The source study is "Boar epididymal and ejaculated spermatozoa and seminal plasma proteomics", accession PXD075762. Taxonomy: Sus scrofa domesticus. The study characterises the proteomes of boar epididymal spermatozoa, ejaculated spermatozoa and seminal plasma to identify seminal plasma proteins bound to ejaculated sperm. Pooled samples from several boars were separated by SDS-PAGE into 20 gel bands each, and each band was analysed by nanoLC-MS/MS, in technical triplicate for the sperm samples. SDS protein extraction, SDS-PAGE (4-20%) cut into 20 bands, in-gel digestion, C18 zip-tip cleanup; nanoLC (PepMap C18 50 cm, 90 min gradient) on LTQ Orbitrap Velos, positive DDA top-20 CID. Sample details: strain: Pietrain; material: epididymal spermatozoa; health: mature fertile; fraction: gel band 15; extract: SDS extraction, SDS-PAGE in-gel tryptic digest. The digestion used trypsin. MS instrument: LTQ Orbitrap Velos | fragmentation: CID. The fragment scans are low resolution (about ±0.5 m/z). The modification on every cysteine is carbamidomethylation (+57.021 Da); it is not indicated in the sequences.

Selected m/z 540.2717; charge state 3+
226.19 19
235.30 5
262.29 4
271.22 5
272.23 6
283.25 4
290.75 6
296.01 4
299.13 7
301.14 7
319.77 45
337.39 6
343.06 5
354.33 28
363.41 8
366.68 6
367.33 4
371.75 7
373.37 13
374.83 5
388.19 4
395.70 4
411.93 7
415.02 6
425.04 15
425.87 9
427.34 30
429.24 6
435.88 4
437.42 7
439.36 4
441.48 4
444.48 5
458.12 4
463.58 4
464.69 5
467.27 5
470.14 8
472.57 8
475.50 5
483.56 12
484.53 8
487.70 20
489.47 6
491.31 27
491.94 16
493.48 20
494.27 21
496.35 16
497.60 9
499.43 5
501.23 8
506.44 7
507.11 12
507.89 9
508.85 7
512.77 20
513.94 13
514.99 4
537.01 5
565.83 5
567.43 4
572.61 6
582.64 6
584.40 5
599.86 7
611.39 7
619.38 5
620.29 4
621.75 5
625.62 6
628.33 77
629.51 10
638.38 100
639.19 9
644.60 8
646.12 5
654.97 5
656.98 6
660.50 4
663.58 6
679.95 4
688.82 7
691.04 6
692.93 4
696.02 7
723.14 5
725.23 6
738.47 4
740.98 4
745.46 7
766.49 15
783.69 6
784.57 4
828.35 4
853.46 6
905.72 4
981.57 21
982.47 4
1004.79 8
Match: M[Oxidation]PPSQAPQQPPATPR
Chance of being right: 99%
Theoretical neutral mass: 1617.7933 Da; Precursor error: -0.0 ppm; Intensity explained: 41%; Backbone bonds with an ion: 6 of 14; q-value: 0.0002; Protein: Dynein light chain Tctex-type 2 (DYNLT2, A0A4X1VXA3); Residues: 10-24; Species: Sus scrofa; Observed mass: 1617.793 Da; Order taken from the database: M1-S4, Q5-A6, P7-Q8, P10-A12, P14-R15
Marked peaks: 272.23 = y(2) | 373.37 = y(3) | 638.38 = y(6) | 319.77 = y(6)++ | 766.49 = y(7) | 496.35 = y(9)++ | 429.24 = b(4) | 628.33 = b(6) | 853.46 = b(8) | 427.34 = b(8)++ | 981.57 = b(9) | 491.31 = b(9)++ | 354.33 = b(7)-H2O++ | 629.51 = b(6) 13C | 639.19 = y(6) 13C | 982.47 = b(9) 13C